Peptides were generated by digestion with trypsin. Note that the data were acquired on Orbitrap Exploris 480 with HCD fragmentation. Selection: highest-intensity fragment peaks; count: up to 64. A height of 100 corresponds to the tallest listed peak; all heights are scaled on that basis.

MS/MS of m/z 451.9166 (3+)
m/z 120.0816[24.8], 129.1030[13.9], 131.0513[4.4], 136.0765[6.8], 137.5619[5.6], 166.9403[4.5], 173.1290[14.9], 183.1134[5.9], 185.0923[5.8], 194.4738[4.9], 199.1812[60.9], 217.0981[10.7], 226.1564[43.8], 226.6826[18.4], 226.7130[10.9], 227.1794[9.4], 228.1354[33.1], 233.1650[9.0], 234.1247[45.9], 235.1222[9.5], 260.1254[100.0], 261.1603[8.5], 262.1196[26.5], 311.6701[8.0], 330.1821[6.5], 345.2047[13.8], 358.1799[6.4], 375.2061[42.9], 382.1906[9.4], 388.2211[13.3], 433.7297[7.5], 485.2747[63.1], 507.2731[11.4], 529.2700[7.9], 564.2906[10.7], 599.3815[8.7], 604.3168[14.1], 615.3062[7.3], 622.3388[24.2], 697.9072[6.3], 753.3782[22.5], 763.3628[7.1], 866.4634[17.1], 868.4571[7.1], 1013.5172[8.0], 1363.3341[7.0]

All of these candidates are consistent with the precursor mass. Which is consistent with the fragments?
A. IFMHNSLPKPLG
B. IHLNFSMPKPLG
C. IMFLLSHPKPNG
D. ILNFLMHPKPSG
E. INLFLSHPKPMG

Chosen: D (ILNFLMHPKPSG). Matched b and y fragment ions: 1 for A, 0 for B, 0 for C, 12 for D and 7 for E.

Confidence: confident, 99%
Marked peaks: 260.1254: y3, 388.2211: y4, 485.2747: y5, 622.3388: y6, 311.6701: y6++, 753.3782: y7, 866.4634: y8, 433.7297: y8++, 1013.5172: y9, 507.2731: y9++, 564.2906: y10++, 227.1794: b2, 604.3168: y6-H2O, 199.1812: a2, 185.0923: internal PS, 226.1564: internal PK, 228.1354: internal LN, 233.1650: internal FL-CO, 234.1247: internal NF-CO, 235.1222: internal HP, 261.1603: internal FL, 262.1196: internal NF, 375.2061: internal LNF, 382.1906: internal LMH, 120.0816: immonium F